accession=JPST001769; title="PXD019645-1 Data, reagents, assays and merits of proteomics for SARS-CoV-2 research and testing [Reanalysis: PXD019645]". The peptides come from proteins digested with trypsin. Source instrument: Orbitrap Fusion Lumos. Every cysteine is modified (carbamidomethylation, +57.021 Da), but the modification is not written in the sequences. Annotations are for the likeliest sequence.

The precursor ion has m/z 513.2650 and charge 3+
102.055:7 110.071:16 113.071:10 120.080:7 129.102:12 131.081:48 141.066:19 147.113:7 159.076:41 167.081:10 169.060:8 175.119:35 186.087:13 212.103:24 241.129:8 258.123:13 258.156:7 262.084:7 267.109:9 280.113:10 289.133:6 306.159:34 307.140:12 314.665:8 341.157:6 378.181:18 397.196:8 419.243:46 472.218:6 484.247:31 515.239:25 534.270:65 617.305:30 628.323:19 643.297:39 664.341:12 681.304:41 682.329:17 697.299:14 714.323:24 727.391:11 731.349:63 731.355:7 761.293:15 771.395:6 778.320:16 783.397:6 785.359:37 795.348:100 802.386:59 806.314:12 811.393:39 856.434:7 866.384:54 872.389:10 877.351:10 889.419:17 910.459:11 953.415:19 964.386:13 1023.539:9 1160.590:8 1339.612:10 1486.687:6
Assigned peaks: 147.113 = y1 +K | 307.140 = y2 +C | 378.181 = y3 +A | 515.239 = y4 +H | 258.123 = y4++ | 628.323 = y5 +L | 314.665 = y5++ | 727.391 = y6 +V | 856.434 = y7 +E | 258.156 = b2 +TR | 484.247 = b4 +PE | 811.393 = b7 +PTE | 910.459 = b8 +V | 1023.539 = b9 +L | 129.102 = y1-H2O | 289.133 = y2-H2O | 241.129 = b2-NH3 | 664.341 = b6-H2O | 397.196 = b7-H2O++ | 783.397 = a7 | 102.055 = E immonium | 110.071 = H immonium
Rank 1: TRPEPTEVLHACK
Certainty: 99%
Mods: only the fixed ones | Molecular formula: C65H108N20O21S | Monoisotopic mass: 1536.7719 Da | Mass error: +0.8 ppm | Precursor neutral mass: 1536.773 Da | Order not fixed by the main ion series: T1-R2, P3-E4, P5-T6